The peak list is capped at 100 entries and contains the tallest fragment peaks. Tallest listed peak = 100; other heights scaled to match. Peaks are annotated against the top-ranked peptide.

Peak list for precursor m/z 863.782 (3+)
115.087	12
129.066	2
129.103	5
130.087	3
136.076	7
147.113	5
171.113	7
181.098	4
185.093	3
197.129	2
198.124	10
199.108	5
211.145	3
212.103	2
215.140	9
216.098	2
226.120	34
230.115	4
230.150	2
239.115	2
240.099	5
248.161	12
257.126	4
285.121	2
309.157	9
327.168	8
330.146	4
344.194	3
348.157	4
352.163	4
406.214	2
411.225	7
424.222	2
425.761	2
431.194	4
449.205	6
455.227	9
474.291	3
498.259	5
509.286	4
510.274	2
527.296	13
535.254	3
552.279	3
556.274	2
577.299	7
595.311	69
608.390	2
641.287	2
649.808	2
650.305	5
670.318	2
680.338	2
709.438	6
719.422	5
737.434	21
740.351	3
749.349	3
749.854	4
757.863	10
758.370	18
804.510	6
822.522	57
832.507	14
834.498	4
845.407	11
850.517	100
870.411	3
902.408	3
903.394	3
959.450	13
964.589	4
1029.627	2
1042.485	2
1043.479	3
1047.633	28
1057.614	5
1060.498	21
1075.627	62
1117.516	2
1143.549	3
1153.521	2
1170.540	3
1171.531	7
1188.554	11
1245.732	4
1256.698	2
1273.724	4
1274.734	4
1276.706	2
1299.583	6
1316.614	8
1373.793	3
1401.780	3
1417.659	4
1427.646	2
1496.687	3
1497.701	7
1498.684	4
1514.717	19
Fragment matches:
147.113: y1 +K
248.161: y2 +T
411.225: y3 +Y
498.259: y4 +S
595.311: y5 +P
758.370: y6 +Y
845.407: y7 +S
959.450: y8 +N
1060.498: y9 +T
1188.554: y10 +Q
1316.614: y11 +Q
1417.659: y12 +T
1514.717: y13 +P
757.863: y13^2
870.411: y15^2 +PQ
527.296: b4
737.434: b6 +PL
850.517: b7 +I
425.761: b7^2
474.291: b8^2 +P
1075.627: b9 +Q
1273.724: b11 +PT
1401.780: b12 +Q
129.103: y1-18
130.087: y1-17
230.150: y2-18
577.299: y5-18
1042.485: y9-18
1043.479: y9-17
1170.540: y10-18
1171.531: y10-17
1299.583: y11-17
649.808: y11-18^2
650.305: y11-17^2
1497.701: y13-17
749.349: y13-17^2
509.286: b4-18
510.274: b4-17
719.422: b6-18
832.507: b7-18
1057.614: b9-18
1256.698: b11-17
215.140: a2
709.438: a6
822.522: a7
1047.633: a9
1245.732: a11
1373.793: a12
171.113: PT-28 internal
181.098: PT-18 internal
185.093: PS internal
198.124: PQ-28 internal
199.108: PT internal
211.145: PL internal
212.103: TQ-18 internal
216.098: TN internal
226.120: PQ internal
230.115: TQ internal
257.126: QQ internal
309.157: QPT-18 internal
327.168: QPT internal
330.146: SYP-18 internal
348.157: SYP internal
424.222: PQPT internal
449.205: PSYT internal
455.227: QPTQ internal
552.279: PQPTQ internal
556.274: PTQQT internal
670.318: PTQQTN internal
680.338: PQPTQQ internal
136.076: imm. Y
749.854: y13-17^2 13C
1274.734: b11 13C
Match: EIQRPLIPQPTQQTNSYPSYTK
Probability correct: 0.99
Runners-up: none
PTMs: none | Formula: C115H181N31O37 | Backbone bonds with an ion: 17 of 21 | From protein: LP21121p (dmCG15098, Q4QQB9) | Residues: 164-185 | Observed mass: 2588.324 Da | Order not shown by the fragments: E1-R4, P5-L6

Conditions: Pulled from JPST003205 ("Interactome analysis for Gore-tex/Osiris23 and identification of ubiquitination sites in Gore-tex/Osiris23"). The sample was taken from Drosophila melanogaster. The sample: strain: Schneider 2 (S2) cells; material: cultured cells; medium: Sf-900II serum-free medium. Cleaved with trypsin.